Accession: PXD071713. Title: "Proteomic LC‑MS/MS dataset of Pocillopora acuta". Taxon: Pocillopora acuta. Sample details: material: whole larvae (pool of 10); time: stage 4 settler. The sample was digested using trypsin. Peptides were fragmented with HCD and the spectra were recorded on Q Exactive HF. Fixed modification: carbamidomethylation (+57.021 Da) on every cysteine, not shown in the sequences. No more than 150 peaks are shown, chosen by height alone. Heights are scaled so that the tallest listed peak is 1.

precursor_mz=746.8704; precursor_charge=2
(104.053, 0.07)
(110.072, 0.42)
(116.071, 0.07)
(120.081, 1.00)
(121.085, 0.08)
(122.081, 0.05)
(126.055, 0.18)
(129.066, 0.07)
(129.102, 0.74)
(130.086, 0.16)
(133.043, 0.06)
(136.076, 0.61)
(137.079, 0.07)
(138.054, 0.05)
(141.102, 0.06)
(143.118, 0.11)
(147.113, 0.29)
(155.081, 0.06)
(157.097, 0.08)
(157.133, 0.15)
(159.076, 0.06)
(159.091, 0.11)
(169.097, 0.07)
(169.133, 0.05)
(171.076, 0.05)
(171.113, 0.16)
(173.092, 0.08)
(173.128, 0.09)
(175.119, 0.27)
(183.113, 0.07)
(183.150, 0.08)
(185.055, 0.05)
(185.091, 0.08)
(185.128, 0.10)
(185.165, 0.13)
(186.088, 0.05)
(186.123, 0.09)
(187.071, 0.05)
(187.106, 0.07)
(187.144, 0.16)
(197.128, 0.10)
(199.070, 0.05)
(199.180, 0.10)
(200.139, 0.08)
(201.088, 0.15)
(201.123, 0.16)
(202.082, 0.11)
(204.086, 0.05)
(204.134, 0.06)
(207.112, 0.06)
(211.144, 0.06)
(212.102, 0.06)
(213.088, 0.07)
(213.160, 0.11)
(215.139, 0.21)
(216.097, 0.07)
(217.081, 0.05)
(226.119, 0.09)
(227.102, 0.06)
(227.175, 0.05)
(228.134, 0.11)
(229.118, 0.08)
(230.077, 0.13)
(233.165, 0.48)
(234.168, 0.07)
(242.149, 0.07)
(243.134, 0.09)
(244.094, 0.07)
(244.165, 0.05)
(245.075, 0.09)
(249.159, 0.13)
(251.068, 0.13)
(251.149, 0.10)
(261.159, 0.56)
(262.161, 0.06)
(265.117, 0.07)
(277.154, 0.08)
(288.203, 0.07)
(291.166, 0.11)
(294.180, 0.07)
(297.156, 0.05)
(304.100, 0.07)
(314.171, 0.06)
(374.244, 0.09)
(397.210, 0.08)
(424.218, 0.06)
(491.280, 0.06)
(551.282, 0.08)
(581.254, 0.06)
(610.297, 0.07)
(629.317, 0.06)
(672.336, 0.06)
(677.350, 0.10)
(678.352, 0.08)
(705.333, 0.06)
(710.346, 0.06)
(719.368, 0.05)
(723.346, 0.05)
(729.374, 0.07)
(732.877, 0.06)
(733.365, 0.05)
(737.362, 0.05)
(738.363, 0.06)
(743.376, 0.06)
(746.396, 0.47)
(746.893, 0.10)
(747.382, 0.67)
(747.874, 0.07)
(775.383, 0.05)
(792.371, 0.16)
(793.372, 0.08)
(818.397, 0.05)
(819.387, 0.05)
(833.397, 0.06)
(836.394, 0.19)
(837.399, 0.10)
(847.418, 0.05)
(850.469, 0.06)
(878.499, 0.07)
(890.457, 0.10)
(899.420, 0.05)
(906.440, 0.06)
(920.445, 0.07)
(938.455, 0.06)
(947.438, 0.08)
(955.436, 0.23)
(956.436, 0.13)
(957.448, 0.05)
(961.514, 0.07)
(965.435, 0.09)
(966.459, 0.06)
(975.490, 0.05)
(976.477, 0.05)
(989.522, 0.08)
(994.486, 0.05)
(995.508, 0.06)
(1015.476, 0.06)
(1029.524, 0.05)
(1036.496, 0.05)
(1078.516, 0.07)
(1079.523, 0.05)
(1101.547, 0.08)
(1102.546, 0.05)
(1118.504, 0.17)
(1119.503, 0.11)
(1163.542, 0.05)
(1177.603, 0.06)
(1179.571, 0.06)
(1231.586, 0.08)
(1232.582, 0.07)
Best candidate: AELTIEPEWGYGK
Certainty: 99%
PTMs: none
Molecular formula: C69H101N15O22
Error: +1.1 ppm
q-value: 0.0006
Protein: peptidylprolyl isomerase (PMEA_00022380, A0AAU9XDB8)
Order taken from the database: A1-E2, P7-E8, G10-Y11
Peak assignments:
129.102	y_1-H2O
130.086	y_1-NH3
136.076	immonium Y
137.079	immonium Y M+1
147.113	y_1
159.091	immonium W
173.092	a_2
186.123	y_2-H2O
187.106	y_2-NH3
201.088	b_2
204.134	y_2
314.171	b_3
397.210	b_4-H2O
424.218	y_4
610.297	y_5
738.363	parent-NH3++
836.394	y_7
837.399	y_7 M+1
965.435	y_8
1078.516	y_9
1079.523	y_9 M+1
1179.571	y_10